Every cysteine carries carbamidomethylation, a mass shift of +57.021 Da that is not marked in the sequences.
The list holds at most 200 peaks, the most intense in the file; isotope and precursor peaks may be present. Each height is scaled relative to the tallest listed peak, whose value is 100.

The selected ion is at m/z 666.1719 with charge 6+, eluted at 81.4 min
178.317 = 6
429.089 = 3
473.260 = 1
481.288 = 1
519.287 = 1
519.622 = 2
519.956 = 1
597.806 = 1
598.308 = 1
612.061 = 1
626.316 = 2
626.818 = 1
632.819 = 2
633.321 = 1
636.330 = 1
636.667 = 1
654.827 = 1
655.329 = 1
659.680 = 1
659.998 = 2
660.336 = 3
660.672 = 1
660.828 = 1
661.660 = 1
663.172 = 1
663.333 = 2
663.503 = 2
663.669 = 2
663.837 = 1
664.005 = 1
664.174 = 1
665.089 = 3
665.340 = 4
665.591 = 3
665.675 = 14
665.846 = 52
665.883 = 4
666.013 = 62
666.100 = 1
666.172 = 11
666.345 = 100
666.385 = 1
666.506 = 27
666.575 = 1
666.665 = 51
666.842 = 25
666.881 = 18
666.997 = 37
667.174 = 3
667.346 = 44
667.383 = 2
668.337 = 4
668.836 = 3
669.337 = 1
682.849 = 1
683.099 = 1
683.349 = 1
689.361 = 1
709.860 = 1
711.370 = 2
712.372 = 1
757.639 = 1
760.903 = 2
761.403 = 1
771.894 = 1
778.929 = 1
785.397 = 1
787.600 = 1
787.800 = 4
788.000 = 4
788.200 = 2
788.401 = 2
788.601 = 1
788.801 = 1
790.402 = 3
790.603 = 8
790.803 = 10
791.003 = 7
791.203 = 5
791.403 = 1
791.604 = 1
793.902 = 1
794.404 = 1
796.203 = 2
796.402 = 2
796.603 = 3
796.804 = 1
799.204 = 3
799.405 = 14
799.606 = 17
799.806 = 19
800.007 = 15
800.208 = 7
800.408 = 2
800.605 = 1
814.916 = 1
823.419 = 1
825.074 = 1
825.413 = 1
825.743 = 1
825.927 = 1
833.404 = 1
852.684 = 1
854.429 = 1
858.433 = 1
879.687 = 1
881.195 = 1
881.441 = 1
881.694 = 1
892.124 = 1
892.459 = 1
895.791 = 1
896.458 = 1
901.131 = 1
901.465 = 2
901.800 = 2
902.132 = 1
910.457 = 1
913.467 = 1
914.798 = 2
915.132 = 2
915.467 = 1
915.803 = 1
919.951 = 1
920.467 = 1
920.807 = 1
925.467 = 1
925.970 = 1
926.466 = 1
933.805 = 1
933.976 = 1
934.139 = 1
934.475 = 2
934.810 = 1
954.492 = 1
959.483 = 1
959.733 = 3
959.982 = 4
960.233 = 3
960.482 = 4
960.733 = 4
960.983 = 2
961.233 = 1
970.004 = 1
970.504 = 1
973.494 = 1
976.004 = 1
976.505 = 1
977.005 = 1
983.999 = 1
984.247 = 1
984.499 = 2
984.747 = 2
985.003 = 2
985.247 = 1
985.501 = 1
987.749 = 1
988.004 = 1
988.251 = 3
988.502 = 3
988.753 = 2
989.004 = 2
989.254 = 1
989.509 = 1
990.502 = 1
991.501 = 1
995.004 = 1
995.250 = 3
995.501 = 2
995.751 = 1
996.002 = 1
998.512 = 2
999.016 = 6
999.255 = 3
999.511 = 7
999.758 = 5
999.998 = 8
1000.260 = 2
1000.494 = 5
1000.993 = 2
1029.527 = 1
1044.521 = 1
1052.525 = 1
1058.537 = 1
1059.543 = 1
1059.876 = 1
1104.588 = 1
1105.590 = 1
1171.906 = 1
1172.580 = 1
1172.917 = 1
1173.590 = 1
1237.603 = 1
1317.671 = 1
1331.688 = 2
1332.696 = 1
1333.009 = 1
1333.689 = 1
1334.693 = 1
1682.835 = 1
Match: HTKPNPMSGVQGGIVEKEAPLDASNVAIFNGETNKADR, highly likely, 90%
PTMs: none
Monoisotopic mass: 3990.9858 Da
Neutral mass: 3990.988 Da
Residues the ladder does not order: H1-P4, N5-M7, G9-Q11, K17-E18, A19-P20, L21-N25, I28-G31, E32-N34, K35-R38
Peak assignments:
ion	m/z
y7	833.40
y11++	632.82
y12++	668.34
y25+++	901.13
z4	473.26
z13++	709.86
z22++	1172.58
z23+++	825.07
z25+++	895.79
z26+++	914.80
z27+++	933.81
b20++	1029.53
c4	481.29
c7	823.42
c8	910.46
c11++	597.81
c12++	626.32
c13++	654.83
c14++	711.37
c15++	760.90
c18+++	636.33
c26+++	892.12
z6+H	689.36
prec-H2O^6	663.17
prec-NH3^6	663.33
prec^6	666.17
prec^5	799.20
c11++ M+1	598.31
c12++ M+1	626.82
y11++ M+1	633.32
c18+++ M+1	636.67
c13++ M+1	655.33
prec-NH3^6 M+1	663.50
prec-NH3^6 M+2	663.67
prec-NH3^6 M+3	663.84
y12++ M+1	668.84
y12++ M+2	669.34
c15++ M+1	761.40
prec^5 M+1	799.41
prec^5 M+2	799.61
prec^5 M+3	799.81
z23+++ M+1	825.41
z23+++ M+2	825.74
c26+++ M+1	892.46
y25+++ M+1	901.47
y25+++ M+2	901.80
y25+++ M+3	902.13
z26+++ M+1	915.13
z26+++ M+2	915.47
z26+++ M+3	915.80
z27+++ M+1	934.14
z27+++ M+2	934.48
z27+++ M+3	934.81

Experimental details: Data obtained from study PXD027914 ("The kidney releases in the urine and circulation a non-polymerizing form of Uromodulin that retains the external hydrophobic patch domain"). Sample details: organism: Homo sapiens; method: Orbitrap Fusion Lumos, trypsin digest, EThcD. Proteolysis: trypsin. How were the ions fragmented? By EThcD.